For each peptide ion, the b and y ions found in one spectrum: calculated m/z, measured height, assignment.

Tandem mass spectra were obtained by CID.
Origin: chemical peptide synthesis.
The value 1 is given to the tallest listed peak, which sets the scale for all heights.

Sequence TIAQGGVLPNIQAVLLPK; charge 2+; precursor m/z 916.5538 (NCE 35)
357.250 [0.04] y3;
470.334 [0.04] y4;
569.402 [0.02] y5;
627.346 [0.02] b7;
640.439 [0.03] y6;
740.430 [0.17] b8;
768.498 [0.04] y7;
809.488 [0.02] y16++;
837.483 [0.02] b9;
866.030 [0.02] y17++;
881.582 [0.02] y8;
995.625 [0.02] y9;
1064.610 [0.03] b11;
1092.678 [1.00] y10;
1192.668 [0.02] b12;
1205.762 [0.06] y11;
1263.706 [0.06] b13;
1362.774 [0.03] b14;
1475.858 [0.06] b15;
1588.942 [0.10] b16

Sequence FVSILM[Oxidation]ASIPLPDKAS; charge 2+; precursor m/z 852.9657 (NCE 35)
305.182 [0.03] y3;
334.176 [0.01] b3;
420.209 [0.01] y4;
447.260 [0.01] b4;
499.779 [0.06] y10++;
517.262 [0.50] y5;
560.344 [0.02] b5;
629.839 [0.04] y12++;
630.346 [0.04] y6;
686.381 [0.02] y13++;
707.380 [0.05] b6;
727.398 [1.00] y7;
729.897 [0.14] y14++;
764.926 [0.02] b14++;
778.417 [0.09] b7;
779.431 [0.06] y15++;
800.444 [0.36] b15++;
840.483 [0.09] y8;
865.449 [0.03] b8;
927.515 [0.07] y9;
978.533 [0.25] b9;
998.552 [0.08] y10;
1075.586 [0.03] b10;
1145.587 [0.08] y11;
1188.670 [0.15] b11;
1258.671 [0.08] y12;
1371.755 [0.02] y13;
1400.749 [0.03] b13;
1458.787 [0.03] y14

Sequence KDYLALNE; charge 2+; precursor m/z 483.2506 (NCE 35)
148.060 [0.08] y1;
244.129 [0.06] b2;
262.103 [0.57] y2;
352.703 [0.05] b6++;
375.187 [0.41] y3;
407.193 [0.06] b3;
409.724 [0.04] b7++;
446.225 [0.25] y4;
520.277 [0.34] b4;
559.309 [0.04] y5;
591.314 [0.68] b5;
704.398 [1.00] b6;
722.372 [0.02] y6;
818.441 [0.29] b7

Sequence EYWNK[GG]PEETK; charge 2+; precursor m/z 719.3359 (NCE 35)
248.160 [0.06] y2;
293.113 [0.02] b2;
377.203 [0.04] y3;
423.222 [0.01] y6++;
466.717 [0.01] b6++;
479.193 [0.04] b3;
480.243 [0.06] y7++;
506.246 [0.01] y4;
531.238 [0.01] b7++;
573.283 [0.53] y8++;
593.235 [0.04] b4;
595.759 [0.01] b8++;
603.298 [1.00] y5;
646.283 [0.02] b9++;
654.815 [0.16] y9++;
835.373 [0.18] b5;
845.436 [0.19] y6;
959.479 [0.21] y7;
1061.469 [0.02] b7;
1145.559 [0.07] y8;
1190.511 [0.05] b8;
1291.559 [0.02] b9

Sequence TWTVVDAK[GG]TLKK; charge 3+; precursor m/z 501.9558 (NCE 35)
288.134 [0.15] b2;
389.182 [0.01] b3;
401.761 [0.18] y6++;
459.274 [0.01] y7++;
508.264 [0.01] b8++;
558.343 [0.05] y9++;
558.788 [0.03] b9++;
608.867 [1.00] y10++;
679.377 [0.08] b11++;
702.346 [0.04] b6

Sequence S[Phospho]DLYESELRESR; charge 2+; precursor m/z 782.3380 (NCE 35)
262.151 [0.13] y2;
391.194 [0.01] y3;
396.117 [0.02] b3;
438.730 [0.09] y7++;
503.252 [0.05] y8++;
547.295 [0.02] y4;
559.180 [0.01] b4;
584.783 [0.14] y9++;
641.325 [1.00] y10++;
651.766 [0.01] b10++;
660.379 [0.06] y5;
688.223 [0.13] b5;
695.282 [0.01] b11++;
698.839 [0.46] y11++;
876.453 [0.03] y7;
1173.482 [0.01] b9;
1302.525 [0.06] b10

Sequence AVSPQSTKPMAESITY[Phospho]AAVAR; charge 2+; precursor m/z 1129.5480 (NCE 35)
345.224 [0.02] y3;
416.262 [0.03] y4;
483.256 [0.06] b5;
487.299 [0.04] y5;
570.288 [0.02] b6;
671.336 [0.05] b7;
730.328 [0.07] y6;
794.384 [0.03] y14++;
799.431 [0.06] b8;
831.376 [0.12] y7;
844.908 [0.02] y15++;
888.424 [0.05] y16++;
944.460 [0.13] y8;
952.453 [0.11] y17++;
957.439 [0.01] b18++;
1000.979 [0.30] y18++;
1027.524 [0.06] b10;
1031.492 [0.22] y9;
1044.495 [0.12] y19++;
1094.029 [0.04] y20++;
1098.561 [0.04] b11;
1160.535 [0.03] y10;
1227.604 [0.05] b12;
1231.572 [0.10] y11;
1362.612 [0.11] y12;
1427.720 [0.03] b14;
1459.665 [1.00] y13;
1528.768 [0.01] b15;
1587.760 [0.07] y14;
1688.808 [0.04] y15;
1775.840 [0.04] y16;
1842.834 [0.02] b17;
1913.871 [0.01] b18

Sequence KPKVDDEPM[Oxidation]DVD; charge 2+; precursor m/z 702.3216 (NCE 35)
226.155 [0.04] b2;
453.318 [0.03] b4;
455.237 [0.01] b8++;
528.755 [0.05] b9++;
568.345 [0.07] b5;
586.269 [0.52] b10++;
589.748 [0.03] y10++;
592.228 [0.18] y5;
635.803 [1.00] b11++;
638.274 [0.07] y11++;
683.372 [0.20] b6;
721.271 [0.03] y6;
812.415 [0.19] b7;
836.298 [0.02] y7;
909.468 [0.01] b8;
951.325 [0.01] y8;
1056.503 [0.03] b9;
1171.530 [0.03] b10;
1178.488 [0.05] y10;
1275.541 [0.03] y11